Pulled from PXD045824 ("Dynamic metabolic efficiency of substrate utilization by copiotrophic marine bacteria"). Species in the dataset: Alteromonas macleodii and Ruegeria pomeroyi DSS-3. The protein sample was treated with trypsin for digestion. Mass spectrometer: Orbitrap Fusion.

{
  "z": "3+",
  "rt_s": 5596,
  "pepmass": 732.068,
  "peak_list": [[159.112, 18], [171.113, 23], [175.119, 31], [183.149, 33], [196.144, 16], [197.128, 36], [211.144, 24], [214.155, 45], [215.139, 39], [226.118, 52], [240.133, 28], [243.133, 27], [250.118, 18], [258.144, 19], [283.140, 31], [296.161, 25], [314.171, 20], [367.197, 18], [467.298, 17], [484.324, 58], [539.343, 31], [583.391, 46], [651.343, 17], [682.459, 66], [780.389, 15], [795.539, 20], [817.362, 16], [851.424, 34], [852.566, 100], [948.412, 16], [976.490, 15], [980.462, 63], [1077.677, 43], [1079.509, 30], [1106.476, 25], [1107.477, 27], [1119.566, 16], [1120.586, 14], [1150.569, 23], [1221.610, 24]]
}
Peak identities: 175.119 is y1 | 484.324 is y4 | 583.391 is y5 | 682.459 is y6 | 795.539 is y7 | 852.566 is y8 | 1077.677 is y10 | 539.343 is y10^2 | 817.362 is b7 | 467.298 is y4-17 | 1150.569 is b12-64 | 250.118 is a2 | 283.140 is int. PQG
Leading candidate: NYVHM[+15.9949]GVAAGTPQGLVVPVIR (prob. 90%)
Elemental formula: C98H160N28O27S; Monoisotopic mass: 2193.1728 Da; Explained intensity: 41%; Cleavages seen: 8 of 20; Protein match: Dihydrolipoyllysine-residue succinyltransferase component of 2-oxoglutarate dehydrogenase complex (sucB, Q5LXC8); Protein positions: 362-382; Protein's organism: Ruegeria pomeroyi